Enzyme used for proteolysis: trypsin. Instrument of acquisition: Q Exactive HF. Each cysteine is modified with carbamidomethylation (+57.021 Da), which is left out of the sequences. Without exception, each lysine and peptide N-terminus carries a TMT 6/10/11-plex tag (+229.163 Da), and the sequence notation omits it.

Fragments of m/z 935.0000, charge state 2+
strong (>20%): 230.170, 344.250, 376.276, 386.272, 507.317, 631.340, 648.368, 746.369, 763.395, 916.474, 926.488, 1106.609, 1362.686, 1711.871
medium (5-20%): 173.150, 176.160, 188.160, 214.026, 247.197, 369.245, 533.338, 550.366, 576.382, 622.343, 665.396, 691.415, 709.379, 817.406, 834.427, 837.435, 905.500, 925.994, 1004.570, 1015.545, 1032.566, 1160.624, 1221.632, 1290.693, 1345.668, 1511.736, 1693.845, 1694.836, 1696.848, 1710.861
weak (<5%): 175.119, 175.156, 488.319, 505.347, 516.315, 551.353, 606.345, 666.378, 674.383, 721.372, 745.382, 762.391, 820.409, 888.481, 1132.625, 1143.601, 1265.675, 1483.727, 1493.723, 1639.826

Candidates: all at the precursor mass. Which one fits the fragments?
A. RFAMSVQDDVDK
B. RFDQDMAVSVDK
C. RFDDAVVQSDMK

Best fit: C
Matched b and y ions by option: 6 for A, 7 for B and 17 for C.

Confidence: 99%
Fragment matches: intact tag = 230.170, y1 = 376.276, b1 = 386.272, a2 = 505.347, y2 = 507.317, b2-NH3 = 516.315, b2 = 533.338, y3 = 622.343, b3-NH3 = 631.340, b3 = 648.368, y4 = 709.379, b4-H2O = 745.382, b4-NH3 = 746.369, b4 = 763.395, b5-NH3 = 817.406, y5-NH3 = 820.409, b5 = 834.427, y5 = 837.435, b6-NH3 = 916.474, parent-H2O++ = 925.994, parent-NH3++ = 926.488, a7 = 1004.570, b7-NH3 = 1015.545, b7 = 1032.566, y8 = 1106.609, a8 = 1132.625, b8-NH3 = 1143.601, b8 = 1160.624, y9 = 1221.632, b10-NH3 = 1345.668, b10 = 1362.686, y11 = 1483.727, b11 = 1493.723